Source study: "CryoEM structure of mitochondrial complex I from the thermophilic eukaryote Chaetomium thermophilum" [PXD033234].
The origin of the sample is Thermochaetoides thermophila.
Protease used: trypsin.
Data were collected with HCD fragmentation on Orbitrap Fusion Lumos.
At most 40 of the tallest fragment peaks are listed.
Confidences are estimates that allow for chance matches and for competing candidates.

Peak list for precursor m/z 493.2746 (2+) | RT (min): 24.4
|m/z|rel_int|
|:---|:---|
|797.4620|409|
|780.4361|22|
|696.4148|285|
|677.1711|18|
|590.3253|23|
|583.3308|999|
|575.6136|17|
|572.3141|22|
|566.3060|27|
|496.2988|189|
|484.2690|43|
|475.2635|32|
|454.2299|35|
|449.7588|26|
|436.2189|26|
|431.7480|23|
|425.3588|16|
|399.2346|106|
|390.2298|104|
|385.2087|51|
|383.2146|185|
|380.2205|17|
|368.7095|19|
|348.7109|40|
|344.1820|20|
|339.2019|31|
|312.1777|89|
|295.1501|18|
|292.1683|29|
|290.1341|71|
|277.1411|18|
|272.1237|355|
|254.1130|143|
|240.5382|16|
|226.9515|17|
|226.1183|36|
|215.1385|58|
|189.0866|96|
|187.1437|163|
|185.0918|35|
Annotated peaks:
  312.1777 y2
  383.2146 y3
  496.2988 y4
  583.3308 y5
  292.1683 y5 2+
  696.4148 y6
  348.7109 y6 2+
  797.4620 y7
  399.2346 y7 2+
  449.7588 y8 2+
  189.0866 b2
  290.1341 b3
  295.1501 y2-NH3
  566.3060 y5-NH3
  780.4361 y7-NH3
  390.2298 y7-H2O 2+
  272.1237 b3-H2O
  385.2087 b4-H2O
  484.2690 prec-H2O 2+
  187.1437 TI-CO internal
  215.1385 TI internal
Interpretation: STTISIAHR
Match probability: 0.99
Mods: none
Formula: C41H72N14O14
Calculated mass: 984.5352 Da
Mass error: -0.6 ppm
Matched intensity: 86%
Backbone bonds with an ion: 7 of 8
Protein: Putative ATP-binding cassette protein (CTHT_0067790, G0SGW3)
Location: 724-732
Protein's organism: Chaetomium thermophilum
Measured neutral mass: 984.535 Da
Order not shown by the fragments: H8-R9